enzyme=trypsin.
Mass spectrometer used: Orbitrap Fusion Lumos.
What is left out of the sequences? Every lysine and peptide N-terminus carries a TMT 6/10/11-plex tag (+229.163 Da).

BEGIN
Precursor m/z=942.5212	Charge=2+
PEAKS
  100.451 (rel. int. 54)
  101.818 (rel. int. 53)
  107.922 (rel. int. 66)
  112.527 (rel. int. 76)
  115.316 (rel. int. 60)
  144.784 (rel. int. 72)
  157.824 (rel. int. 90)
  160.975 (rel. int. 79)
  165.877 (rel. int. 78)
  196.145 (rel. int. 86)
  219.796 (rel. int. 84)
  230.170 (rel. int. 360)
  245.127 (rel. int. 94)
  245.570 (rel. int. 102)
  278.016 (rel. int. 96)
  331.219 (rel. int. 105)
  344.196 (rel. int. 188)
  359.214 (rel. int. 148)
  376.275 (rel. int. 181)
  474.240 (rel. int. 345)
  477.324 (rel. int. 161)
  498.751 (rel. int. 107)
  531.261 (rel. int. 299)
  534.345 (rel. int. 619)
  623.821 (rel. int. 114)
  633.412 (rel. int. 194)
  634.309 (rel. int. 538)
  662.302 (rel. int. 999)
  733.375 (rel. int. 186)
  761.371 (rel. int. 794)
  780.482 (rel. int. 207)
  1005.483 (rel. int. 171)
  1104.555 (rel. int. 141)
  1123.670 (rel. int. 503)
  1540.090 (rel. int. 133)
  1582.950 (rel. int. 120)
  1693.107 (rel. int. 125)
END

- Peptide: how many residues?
  Number of residues: 13.

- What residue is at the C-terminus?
  Lysine, i.e. K.

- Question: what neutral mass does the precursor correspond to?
  1883.028 Da; that is (m/z − 1.00728) times 2.

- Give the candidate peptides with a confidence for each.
  #1 EDGMVPFVFVGTK, firm, 99%

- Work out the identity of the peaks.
  662.302: b(4) | 761.371: b(5) | 534.345: y(3) | 634.309: a(4) | 1123.670: y(8) | 230.170: whole tag | 474.240: b(2) | 531.261: b(3) | 780.482: y(5) | 633.412: y(4) | 344.196: int(VPF) | 733.375: a(5) | 376.275: y(1) | 1005.483: b(7) | 477.324: y(2) | 359.214: b(1) | 1104.555: b(8) | 331.219: a(1) | 245.127: int(PF)

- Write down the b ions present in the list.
  b1, b2, b3, b4, b5, b7 and b8.

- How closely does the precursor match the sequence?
  Calculated m/z: 942.5207; error: +0.5 ppm.

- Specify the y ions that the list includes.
  y1, y2, y3, y4, y5 and y8.